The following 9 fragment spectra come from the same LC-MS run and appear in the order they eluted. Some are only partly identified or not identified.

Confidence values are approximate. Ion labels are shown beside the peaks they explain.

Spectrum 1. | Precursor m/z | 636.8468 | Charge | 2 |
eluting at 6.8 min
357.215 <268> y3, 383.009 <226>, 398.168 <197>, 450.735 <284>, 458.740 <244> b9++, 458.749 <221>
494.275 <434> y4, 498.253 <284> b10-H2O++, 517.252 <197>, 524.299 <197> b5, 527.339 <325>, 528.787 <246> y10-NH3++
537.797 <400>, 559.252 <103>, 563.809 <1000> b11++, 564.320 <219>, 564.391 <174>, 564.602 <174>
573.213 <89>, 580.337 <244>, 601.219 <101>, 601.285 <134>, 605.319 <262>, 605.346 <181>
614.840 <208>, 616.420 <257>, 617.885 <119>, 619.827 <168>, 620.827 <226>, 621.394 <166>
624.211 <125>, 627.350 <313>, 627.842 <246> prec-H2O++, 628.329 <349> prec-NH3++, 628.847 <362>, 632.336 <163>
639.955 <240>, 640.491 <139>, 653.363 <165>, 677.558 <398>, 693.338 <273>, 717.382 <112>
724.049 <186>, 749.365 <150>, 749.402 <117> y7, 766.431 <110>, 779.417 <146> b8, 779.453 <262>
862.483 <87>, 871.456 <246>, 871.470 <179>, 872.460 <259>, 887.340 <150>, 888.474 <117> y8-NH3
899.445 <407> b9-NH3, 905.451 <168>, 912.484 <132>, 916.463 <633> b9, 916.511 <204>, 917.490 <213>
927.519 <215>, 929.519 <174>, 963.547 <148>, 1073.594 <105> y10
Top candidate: QAPARPASHPLQ
ID confidence: 90%
Bonds covered: 5 of 11 | Protein's organism: Mus musculus

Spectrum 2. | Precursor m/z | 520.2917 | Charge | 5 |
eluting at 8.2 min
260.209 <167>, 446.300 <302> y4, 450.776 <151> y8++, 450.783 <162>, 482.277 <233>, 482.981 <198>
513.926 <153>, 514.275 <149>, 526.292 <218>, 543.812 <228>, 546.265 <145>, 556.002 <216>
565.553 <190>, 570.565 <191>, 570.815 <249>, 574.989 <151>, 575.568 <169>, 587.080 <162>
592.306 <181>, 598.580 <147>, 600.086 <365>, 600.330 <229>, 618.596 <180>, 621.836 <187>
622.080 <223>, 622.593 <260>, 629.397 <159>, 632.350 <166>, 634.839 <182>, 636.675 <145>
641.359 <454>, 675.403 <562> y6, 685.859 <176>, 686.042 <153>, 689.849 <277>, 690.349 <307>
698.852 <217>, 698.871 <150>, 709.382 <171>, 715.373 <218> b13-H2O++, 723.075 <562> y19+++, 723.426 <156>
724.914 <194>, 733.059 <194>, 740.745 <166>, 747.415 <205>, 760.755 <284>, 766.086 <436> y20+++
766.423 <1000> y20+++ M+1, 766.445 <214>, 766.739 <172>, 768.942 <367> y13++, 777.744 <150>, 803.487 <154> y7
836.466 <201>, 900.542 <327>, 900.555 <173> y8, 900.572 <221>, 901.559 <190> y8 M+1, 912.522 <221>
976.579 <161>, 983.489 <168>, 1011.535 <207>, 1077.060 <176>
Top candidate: LSTESEKSAKEKELHPKTQSVLK
ID confidence: 90%
Bonds covered: 7 of 22 | Protein's organism: Mus musculus

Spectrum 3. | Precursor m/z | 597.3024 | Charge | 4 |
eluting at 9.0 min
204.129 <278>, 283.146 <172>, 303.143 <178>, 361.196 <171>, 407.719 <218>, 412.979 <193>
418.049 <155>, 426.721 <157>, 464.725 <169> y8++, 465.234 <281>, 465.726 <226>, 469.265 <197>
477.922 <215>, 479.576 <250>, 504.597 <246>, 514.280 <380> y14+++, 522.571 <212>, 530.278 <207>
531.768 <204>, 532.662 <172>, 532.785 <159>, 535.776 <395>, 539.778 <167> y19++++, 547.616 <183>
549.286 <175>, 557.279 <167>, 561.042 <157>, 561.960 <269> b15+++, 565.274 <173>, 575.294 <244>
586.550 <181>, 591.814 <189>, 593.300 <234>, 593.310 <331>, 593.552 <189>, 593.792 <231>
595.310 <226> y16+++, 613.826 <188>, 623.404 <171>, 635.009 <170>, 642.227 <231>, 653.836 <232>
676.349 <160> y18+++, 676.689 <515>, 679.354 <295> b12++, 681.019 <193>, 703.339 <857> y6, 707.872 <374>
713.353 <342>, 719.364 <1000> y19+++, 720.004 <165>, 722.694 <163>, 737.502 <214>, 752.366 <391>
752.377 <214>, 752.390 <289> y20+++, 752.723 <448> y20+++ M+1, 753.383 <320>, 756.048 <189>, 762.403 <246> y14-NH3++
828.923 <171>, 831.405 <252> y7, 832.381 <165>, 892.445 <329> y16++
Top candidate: MVEKDQDGGRKLTPQGQRDLD
ID confidence: 90%
Bonds covered: 9 of 20 | Protein's organism: Mus musculus

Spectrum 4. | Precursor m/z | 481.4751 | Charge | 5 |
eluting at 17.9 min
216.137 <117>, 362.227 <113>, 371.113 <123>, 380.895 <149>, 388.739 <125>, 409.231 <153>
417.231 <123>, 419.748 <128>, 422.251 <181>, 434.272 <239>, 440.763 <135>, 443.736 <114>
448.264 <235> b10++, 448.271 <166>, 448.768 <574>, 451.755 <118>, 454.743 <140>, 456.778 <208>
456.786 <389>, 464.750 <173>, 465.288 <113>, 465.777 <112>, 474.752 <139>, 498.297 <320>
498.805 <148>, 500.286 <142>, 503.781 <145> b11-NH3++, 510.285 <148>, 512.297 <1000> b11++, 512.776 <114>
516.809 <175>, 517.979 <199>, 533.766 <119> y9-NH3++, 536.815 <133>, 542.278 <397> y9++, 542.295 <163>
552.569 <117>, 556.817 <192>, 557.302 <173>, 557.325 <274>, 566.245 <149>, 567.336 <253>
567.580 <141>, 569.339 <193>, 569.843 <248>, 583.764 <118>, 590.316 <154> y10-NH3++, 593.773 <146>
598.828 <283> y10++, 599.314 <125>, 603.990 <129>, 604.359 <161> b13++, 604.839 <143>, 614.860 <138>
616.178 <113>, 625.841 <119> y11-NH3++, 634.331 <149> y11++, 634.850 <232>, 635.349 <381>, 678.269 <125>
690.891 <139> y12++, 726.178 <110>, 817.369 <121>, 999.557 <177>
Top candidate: RALGVRGGGAQLALEMAAGRRRH
ID confidence: 60%

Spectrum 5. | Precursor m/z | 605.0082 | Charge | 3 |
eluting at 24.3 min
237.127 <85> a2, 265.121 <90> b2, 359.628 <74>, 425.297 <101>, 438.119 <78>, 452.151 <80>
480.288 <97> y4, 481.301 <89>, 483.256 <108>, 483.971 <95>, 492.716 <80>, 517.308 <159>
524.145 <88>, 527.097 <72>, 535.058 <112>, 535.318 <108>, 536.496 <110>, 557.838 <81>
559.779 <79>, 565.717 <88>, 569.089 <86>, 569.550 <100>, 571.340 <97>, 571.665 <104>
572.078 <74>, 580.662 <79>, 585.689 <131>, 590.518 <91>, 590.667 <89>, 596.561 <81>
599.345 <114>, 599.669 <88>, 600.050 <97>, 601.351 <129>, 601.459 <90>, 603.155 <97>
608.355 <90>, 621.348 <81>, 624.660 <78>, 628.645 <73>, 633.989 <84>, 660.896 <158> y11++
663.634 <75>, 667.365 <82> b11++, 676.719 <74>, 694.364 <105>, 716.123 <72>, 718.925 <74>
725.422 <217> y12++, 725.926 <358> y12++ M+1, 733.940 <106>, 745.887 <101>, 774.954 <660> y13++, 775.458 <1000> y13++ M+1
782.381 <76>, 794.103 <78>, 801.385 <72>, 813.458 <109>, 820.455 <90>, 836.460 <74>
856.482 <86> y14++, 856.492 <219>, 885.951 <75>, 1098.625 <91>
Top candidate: TYVEKVDELKKKYGI
ID confidence: 90%
Bonds covered: 5 of 14 | Protein's organism: Mus musculus

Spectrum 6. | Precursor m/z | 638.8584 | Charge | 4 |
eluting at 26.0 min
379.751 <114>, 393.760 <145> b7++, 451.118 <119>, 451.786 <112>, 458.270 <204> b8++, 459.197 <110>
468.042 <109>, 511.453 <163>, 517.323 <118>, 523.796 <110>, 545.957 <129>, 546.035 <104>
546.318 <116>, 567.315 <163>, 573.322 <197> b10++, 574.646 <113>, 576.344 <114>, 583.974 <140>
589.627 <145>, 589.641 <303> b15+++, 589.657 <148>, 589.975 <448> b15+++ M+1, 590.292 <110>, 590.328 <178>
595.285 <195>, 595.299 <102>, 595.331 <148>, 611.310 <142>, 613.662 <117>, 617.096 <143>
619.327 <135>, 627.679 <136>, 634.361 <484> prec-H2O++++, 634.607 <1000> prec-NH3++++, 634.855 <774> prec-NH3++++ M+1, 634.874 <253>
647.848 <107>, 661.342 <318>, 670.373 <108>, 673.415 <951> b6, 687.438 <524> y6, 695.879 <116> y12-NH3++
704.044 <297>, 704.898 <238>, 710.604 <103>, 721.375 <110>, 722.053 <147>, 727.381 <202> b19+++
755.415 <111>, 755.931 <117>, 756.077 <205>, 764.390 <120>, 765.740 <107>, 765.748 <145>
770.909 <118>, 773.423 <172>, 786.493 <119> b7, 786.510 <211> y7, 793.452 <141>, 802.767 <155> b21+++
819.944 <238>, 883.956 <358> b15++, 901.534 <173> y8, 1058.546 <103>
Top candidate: AFRGLKLEETYTNKDVDKALLK
ID confidence: 90%
Bonds covered: 9 of 21 | Protein's organism: Mus musculus

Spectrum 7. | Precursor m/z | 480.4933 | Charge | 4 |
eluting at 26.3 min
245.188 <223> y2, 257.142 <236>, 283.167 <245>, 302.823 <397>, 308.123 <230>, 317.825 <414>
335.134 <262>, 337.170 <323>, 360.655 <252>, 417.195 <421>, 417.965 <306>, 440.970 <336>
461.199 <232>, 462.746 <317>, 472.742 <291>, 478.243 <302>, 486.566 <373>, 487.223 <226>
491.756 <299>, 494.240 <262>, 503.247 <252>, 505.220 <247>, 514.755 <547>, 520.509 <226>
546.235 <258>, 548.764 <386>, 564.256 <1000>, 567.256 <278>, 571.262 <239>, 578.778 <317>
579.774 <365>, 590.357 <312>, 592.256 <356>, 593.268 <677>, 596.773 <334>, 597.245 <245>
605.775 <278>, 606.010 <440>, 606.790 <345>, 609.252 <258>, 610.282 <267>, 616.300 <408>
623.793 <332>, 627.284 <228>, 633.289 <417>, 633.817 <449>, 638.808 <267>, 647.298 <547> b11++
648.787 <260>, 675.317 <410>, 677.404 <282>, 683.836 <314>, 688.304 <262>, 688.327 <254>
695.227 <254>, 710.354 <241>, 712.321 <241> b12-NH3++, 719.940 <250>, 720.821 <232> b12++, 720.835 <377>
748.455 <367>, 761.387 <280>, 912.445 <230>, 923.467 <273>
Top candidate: M(ox)HHQSVLHSGYFHPLL
ID confidence: 40%

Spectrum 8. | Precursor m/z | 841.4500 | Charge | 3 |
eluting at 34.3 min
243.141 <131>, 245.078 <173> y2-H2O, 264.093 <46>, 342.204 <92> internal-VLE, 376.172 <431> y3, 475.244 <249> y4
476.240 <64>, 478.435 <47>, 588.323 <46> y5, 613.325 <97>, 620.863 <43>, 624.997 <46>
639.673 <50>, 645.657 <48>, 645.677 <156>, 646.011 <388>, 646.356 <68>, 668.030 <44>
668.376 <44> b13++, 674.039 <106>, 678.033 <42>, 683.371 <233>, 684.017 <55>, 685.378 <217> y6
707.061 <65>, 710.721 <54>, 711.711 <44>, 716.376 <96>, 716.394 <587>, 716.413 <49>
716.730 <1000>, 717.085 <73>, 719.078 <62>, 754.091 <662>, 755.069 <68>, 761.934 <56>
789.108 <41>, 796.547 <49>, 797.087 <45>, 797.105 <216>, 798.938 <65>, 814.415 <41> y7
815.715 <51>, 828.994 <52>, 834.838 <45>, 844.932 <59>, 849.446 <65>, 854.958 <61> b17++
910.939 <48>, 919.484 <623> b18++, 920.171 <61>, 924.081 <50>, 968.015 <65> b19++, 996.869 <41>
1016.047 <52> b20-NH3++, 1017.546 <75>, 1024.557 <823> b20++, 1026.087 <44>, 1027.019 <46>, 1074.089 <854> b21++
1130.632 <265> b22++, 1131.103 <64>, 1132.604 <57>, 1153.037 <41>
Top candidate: VRPPVPLPASSHPASTNEPIVLED
ID confidence: 90%
Bonds covered: 7 of 23 | Protein's organism: Mus musculus

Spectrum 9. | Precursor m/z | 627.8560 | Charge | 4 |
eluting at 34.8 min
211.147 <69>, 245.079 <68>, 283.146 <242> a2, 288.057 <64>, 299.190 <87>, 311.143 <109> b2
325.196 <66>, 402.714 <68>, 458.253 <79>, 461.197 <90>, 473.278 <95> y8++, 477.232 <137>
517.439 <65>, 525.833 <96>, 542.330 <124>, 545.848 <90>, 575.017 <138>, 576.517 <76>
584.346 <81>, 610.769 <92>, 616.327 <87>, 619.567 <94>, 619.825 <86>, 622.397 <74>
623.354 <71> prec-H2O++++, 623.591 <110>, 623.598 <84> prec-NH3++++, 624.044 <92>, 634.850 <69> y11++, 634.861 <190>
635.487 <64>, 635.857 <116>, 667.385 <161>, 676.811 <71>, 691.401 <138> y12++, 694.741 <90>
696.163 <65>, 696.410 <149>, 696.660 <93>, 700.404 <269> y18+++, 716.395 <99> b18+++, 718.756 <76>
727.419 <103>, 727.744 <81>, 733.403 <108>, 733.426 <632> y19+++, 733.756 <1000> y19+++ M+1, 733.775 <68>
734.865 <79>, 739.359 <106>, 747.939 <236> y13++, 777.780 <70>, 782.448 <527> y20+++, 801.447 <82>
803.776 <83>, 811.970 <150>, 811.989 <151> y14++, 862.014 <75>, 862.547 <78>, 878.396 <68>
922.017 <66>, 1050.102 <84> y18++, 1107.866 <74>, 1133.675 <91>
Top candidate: YFVTFEVKILPPEDRKAIQSK
ID confidence: 90%
Bonds covered: 9 of 20 | Protein's organism: Mus musculus

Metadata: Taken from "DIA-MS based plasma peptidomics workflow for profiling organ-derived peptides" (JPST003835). The specimen is from Mus musculus. Note that the peptides were measured with no protease digestion. The spectra were recorded on timsTOF HT.